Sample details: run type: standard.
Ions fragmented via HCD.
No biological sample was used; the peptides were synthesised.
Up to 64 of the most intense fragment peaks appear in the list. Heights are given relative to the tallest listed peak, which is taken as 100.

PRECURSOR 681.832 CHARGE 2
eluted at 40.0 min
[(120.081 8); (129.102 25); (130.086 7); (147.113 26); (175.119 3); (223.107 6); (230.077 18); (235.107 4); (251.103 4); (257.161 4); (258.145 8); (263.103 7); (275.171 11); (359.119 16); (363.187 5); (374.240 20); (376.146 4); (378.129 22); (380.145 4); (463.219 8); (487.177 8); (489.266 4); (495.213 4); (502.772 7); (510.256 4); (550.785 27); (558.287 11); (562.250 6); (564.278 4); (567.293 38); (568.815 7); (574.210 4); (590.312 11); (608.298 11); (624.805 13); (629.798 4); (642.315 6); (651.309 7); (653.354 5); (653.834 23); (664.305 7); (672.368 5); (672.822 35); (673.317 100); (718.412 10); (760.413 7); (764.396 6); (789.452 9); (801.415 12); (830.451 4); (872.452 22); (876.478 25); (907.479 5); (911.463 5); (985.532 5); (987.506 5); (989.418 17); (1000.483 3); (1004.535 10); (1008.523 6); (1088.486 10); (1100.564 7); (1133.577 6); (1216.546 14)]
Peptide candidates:
#1 NDEQSAKTDVQK	0.90
Modified residues: none
Theoretical neutral mass: 1361.6423 Da
Cleavages seen: 11 of 11
Labelled peaks:
[(120.081 8) [n/a]; (129.102 25) [y1-18]; (130.086 7) [y1-17]; (147.113 26) [y1]; (175.119 3) [n/a]; (223.107 6) [n/a]; (230.077 18) [b2]; (235.107 4) [n/a]; (251.103 4) [n/a]; (257.161 4) [y2-18]; (258.145 8) [y2-17]; (263.103 7) [n/a]; (275.171 11) [y2]; (359.119 16) [b3]; (363.187 5) [n/a]; (374.240 20) [y3]; (376.146 4) [n/a]; (378.129 22) [n/a]; (380.145 4) [n/a]; (463.219 8) [n/a]; (487.177 8) [b4]; (489.266 4) [y4]; (495.213 4) [b9^2+]; (502.772 7) [y9^2+]; (510.256 4) [n/a]; (550.785 27) [n/a]; (558.287 11) [y10-18^2+]; (562.250 6) [n/a]; (564.278 4) [n/a]; (567.293 38) [y10^2+]; (568.815 7) [n/a]; (574.210 4) [b5]; (590.312 11) [y5]; (608.298 11) [n/a]; (624.805 13) [y11^2+]; (629.798 4) [n/a]; (642.315 6) [n/a]; (651.309 7) [n/a]; (653.354 5) [n/a]; (653.834 23) [n/a]; (664.305 7) [n/a]; (672.368 5) [n/a]; (672.822 35) [prec-18^2+]; (673.317 100) [prec-17^2+]; (718.412 10) [y6]; (760.413 7) [n/a]; (764.396 6) [n/a]; (789.452 9) [y7]; (801.415 12) [n/a]; (830.451 4) [n/a]; (872.452 22) [n/a]; (876.478 25) [y8]; (907.479 5) [n/a]; (911.463 5) [n/a]; (985.532 5) [n/a]; (987.506 5) [y9-17]; (989.418 17) [b9]; (1000.483 3) [n/a]; (1004.535 10) [y9]; (1008.523 6) [n/a]; (1088.486 10) [b10]; (1100.564 7) [n/a]; (1133.577 6) [y10]; (1216.546 14) [b11]]